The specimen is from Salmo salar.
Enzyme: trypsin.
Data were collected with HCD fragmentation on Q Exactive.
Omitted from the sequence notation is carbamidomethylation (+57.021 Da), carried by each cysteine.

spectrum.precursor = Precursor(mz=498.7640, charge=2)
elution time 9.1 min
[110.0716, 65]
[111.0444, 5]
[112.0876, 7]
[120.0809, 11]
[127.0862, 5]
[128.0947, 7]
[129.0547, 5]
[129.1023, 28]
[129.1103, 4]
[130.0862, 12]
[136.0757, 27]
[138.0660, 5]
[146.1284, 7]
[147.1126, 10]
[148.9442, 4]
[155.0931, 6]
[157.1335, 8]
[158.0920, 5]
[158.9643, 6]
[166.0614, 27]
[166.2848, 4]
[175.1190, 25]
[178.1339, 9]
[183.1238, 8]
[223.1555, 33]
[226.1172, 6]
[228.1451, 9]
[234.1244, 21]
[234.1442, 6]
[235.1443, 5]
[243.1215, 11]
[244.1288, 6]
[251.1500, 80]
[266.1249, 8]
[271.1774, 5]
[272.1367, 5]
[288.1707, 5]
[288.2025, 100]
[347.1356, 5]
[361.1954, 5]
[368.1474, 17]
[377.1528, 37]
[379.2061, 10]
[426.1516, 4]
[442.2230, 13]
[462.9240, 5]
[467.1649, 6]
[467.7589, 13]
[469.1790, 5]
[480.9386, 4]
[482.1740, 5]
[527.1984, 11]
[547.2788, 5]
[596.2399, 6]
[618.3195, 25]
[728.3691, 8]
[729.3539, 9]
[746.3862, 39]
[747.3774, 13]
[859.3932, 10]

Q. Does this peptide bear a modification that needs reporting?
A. No, none to report.

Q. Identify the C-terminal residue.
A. Arginine, i.e. R.

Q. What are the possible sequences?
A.
- LHQASGDIR, almost certain

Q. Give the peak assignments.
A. 175.1190: y1, 288.2025: y2, 547.2788: y5, 618.3195: y6, 746.3862: y7, 442.2230: y8++, 251.1500: b2, 379.2061: b3, 158.0920: y1-NH3, 271.1774: y2-NH3, 728.3691: y7-H2O, 729.3539: y7-NH3, 361.1954: b3-H2O, 223.1555: a2, 266.1249: HQ internal, 110.0716: imm(H), 112.0876: imm(R-NH3)